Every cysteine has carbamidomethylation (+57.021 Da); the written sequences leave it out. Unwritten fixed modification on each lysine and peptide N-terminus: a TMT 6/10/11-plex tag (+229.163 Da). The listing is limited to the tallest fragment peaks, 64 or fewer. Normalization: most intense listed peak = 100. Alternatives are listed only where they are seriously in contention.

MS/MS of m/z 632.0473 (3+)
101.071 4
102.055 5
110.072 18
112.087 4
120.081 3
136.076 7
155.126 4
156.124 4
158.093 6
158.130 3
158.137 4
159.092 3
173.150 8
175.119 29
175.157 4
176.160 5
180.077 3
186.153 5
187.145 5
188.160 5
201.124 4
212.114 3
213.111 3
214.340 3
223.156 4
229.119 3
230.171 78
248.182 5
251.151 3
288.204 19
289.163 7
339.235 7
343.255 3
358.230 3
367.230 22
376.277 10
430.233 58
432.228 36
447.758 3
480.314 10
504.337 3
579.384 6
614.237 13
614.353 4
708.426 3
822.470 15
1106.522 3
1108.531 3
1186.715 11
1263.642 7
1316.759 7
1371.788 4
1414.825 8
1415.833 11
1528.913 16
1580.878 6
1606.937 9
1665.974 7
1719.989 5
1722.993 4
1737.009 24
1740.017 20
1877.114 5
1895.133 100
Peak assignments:
101.071 imm Q
102.055 imm E
110.072 imm H
112.087 imm R-17
158.093 y1-17
175.119 y1
230.171 intact tag
288.204 y2
339.235 a1
367.230 b1
480.314 b2
579.384 b3
708.426 b4
822.470 b5
1186.715 y8
1414.825 y10
1415.833 y10 13C
1606.937 b10
Hits:
1. HIVENAVQKELR (prob. 99%)
Modifications: only the fixed ones
Chemical formula: C78[13C]8H146N22[15N]2O23
Explained intensity: 37%
Bonds covered: 7 of 11
Protein: Importin-5 (IPO5, O00410)
Position in protein: 540-551
Protein's organism: Homo sapiens

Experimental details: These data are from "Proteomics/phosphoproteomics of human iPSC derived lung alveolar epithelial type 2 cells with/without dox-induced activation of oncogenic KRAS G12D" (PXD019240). The sample was sourced from Homo sapiens. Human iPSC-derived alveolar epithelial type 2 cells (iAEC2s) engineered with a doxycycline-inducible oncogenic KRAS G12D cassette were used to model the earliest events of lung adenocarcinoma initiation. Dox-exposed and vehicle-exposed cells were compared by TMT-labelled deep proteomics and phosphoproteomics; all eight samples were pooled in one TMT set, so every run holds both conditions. Sample details: strain: iPSC line with NKX2-1 GFP and SFTPC tdTomato reporters; material: iPSC-derived alveolar epithelial type 2 cells; genotype: doxycycline-inducible KRAS G12D in AAVS1; extract: whole proteome; tmt mix: doxycycline vs vehicle. Protease used: trypsin. The data come from Q Exactive HF-X. Multiply charged fragments may be listed at their singly charged m/z, since the data were charge-deconvoluted.